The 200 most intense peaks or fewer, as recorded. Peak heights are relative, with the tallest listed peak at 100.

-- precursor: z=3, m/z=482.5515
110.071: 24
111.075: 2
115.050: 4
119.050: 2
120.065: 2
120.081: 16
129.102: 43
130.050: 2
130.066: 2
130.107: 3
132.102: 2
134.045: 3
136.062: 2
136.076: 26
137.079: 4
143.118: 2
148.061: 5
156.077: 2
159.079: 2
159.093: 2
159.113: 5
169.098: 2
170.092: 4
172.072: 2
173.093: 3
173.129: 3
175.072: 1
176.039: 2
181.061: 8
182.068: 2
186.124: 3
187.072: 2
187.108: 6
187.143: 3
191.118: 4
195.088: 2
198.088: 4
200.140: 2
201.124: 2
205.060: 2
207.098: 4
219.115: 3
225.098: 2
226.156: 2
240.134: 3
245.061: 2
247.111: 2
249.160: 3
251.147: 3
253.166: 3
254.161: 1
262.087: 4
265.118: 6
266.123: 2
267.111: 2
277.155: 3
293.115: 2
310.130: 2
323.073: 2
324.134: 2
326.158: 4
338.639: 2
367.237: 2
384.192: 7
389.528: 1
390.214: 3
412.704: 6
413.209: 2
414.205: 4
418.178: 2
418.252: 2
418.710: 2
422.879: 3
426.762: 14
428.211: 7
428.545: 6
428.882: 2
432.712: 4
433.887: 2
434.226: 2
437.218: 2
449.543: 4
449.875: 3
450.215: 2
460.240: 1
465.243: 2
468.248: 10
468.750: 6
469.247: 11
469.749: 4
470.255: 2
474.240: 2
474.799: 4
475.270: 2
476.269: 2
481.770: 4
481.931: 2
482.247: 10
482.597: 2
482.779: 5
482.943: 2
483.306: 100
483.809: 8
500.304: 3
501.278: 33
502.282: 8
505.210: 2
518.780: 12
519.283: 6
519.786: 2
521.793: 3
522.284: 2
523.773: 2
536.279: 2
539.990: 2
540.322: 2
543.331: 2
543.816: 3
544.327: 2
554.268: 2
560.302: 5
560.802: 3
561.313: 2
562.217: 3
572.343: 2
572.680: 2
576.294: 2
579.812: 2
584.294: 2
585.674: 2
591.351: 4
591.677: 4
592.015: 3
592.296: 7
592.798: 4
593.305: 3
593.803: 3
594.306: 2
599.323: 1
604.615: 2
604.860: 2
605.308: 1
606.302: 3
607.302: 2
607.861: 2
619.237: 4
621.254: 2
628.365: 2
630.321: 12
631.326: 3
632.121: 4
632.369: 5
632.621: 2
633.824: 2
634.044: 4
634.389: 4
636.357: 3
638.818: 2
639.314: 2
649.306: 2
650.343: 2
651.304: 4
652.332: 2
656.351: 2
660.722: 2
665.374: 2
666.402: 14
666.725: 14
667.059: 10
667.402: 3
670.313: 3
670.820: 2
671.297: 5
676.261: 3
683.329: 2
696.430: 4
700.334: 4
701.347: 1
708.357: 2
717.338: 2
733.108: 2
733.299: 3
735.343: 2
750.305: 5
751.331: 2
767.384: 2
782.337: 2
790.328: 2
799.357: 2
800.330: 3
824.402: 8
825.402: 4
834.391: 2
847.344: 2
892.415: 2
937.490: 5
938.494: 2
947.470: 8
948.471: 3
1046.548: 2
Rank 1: GKEGLNGGGGGGSHFD
How sure: fairly high
Molecular formula: C59H88N20O23; Monoisotopic mass: 1444.6331 Da; Error: -0.3 ppm; Bond coverage: 10 of 15; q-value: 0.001; Protein match: DnaJ homolog subfamily B member 6 (DNAJB6, O75190)
Annotated peaks:
- Imm-H, 110.071
- Imm-F, 120.081
- b5-NH3, 468.248
- y6, 619.237
- b10++, 414.205
- y5, 562.217
- y1, 134.045
- y8, 733.299
- y7, 676.261
- b2, 186.124
- b7-NH3, 639.314
- y6++, 310.130
- y9, 790.328
- b2-NH3, 169.098
- y7++, 338.639
- y4, 505.210
- Imm-H M+1, 111.075
- y3, 418.178
- y10, 847.344
- b6, 599.323

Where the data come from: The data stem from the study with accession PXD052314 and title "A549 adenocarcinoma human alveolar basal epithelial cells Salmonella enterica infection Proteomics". Species listed for the study: Escherichia coli and Homo sapiens. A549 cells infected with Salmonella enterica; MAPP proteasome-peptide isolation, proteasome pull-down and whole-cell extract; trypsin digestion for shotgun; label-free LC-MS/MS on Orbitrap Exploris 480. Experimental condition: strain: A549; material: cells. There was no protease digestion in this experiment. The spectra come from Orbitrap Exploris 480, and fragmentation was by HCD.